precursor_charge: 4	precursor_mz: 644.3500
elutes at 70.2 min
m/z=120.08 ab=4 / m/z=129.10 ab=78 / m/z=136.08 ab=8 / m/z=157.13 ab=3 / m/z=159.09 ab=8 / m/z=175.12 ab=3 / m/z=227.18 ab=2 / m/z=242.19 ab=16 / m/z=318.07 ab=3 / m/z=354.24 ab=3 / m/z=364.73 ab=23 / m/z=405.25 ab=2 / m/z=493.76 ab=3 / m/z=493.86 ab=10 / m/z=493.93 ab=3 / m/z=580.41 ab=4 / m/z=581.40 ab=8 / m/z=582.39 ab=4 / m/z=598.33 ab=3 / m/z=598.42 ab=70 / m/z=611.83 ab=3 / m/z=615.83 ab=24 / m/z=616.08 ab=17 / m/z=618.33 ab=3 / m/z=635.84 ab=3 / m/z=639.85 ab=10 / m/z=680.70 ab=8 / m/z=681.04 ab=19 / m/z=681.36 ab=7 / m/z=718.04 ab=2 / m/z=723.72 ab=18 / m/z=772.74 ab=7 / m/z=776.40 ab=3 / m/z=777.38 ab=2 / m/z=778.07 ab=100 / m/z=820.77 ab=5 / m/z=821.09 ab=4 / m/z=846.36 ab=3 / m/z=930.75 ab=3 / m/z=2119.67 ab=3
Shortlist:
* LKYENEVALRQSVEADINGLRR at M+1: 85%
Chemical formula: C110H185N35O36 | Explained intensity: 47% | Precursor neutral mass: 2573.371 Da (M+1 peak)
Identified fragments:
m/z 778.07: y20+++
m/z 615.83: y21++++
m/z 364.73: y6++
m/z 723.72: y19+++
m/z 616.08: y21++++ M+1
m/z 242.19: b2+
m/z 639.85: parent-NH3++++
m/z 680.70: y18+++
m/z 136.08: immonium Y
m/z 820.77: y21+++
m/z 175.12: y1+
m/z 777.38: b6+
m/z 405.25: b3+

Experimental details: Sample species: Homo sapiens. The study asks which proteins released by acute myeloid leukemia blasts, either as soluble secreted factors or in extracellular vesicles such as exosomes, might mediate apoptosis resistance as measured by the Anti-Apoptotic Index. This part holds 10 runs in two series (A and B, five each). Secretome and extracellular vesicle proteins from AML blast cultures were analysed by LC-MS/MS on a Q Exactive. Sample details: clinical group: acute myeloid leukemia; method: Q Exactive LC-MS/MS. The digesting enzyme was trypsin. The experiment used HCD for fragmentation.